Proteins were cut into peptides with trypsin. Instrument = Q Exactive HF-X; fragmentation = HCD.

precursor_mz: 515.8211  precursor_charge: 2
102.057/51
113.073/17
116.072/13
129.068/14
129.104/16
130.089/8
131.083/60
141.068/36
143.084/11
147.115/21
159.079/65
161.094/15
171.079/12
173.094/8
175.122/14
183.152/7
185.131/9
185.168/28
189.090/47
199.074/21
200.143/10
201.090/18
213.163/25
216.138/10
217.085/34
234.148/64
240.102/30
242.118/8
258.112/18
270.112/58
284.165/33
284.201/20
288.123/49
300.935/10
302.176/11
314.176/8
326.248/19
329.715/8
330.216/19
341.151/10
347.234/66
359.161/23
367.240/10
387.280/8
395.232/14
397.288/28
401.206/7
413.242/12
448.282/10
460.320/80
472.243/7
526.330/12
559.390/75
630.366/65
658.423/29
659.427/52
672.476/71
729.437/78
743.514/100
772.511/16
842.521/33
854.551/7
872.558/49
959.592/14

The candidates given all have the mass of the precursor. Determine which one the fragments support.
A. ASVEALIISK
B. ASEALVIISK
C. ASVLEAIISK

Choice B (ASEALVIISK). Tally of matched b and y ions: 7 for A, 13 for B and 7 for C.

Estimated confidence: 99%
Peak annotations: 743.514 (y7) | 460.320 (y4) | 559.390 (y5) | 672.476 (y6) | 347.234 (y3) | 159.079 (b2) | 234.148 (y2) | 131.083 (a2) | 270.112 (b3-H2O) | 102.057 (imm. E) | 872.558 (y8) | 288.123 (b3) | 189.090 (SE-CO internal) | 141.068 (b2-H2O) | 217.085 (SE internal) | 397.288 (ALVI internal) | 185.168 (LV-CO internal) | 213.163 (LV internal) | 359.161 (b4) | 199.074 (SE-H2O internal) | 147.115 (y1) | 284.201 (ALV internal) | 326.248 (LVI internal) | 201.090 (EA internal) | 129.104 (y1-H2O) | 959.592 (y9) | 413.242 (EALV internal) | 341.151 (b4-H2O) | 216.138 (y2-H2O) | 185.131 (AL internal) | 173.094 (EA-CO internal) | 314.176 (EAL internal) | 130.089 (y1-NH3) | 472.243 (b5) | 401.206 (SEAL internal) | 854.551 (y8-H2O)